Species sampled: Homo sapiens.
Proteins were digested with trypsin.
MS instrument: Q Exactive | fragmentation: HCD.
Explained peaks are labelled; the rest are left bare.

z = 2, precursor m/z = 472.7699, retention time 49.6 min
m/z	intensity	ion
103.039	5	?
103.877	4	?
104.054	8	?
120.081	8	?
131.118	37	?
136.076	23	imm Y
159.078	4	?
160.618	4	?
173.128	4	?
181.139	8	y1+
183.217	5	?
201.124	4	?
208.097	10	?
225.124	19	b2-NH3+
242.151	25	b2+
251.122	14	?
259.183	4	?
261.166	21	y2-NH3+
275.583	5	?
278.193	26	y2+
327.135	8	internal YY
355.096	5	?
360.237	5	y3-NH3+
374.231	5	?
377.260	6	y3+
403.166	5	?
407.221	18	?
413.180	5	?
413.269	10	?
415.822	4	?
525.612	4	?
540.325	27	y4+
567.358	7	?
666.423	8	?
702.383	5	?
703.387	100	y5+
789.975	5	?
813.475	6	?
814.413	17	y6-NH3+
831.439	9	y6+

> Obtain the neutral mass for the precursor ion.
Applying (m/z − 1.00728) × 2 yields 943.525 Da.

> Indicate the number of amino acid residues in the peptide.
7 residues.

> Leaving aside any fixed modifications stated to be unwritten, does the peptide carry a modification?
Yes. What should be reported: a heavy SILAC label on R7.

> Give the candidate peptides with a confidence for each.
LQYYVPR(+6.02)
Confidence in the match: very strong

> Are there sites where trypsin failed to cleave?
Zero missed sites.

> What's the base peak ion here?
At m/z 703.387 the ion is y5+, which denotes the last 5 residues (YYVPR), charge 1+.

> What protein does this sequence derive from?
Ubiquitin carboxyl-terminal hydrolase 9X (USP9X, Q93008), residues 1659 to 1665 (other genes whose proteins hold it: 1).

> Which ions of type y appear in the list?
y1, y2, y3, y4, y5 and y6.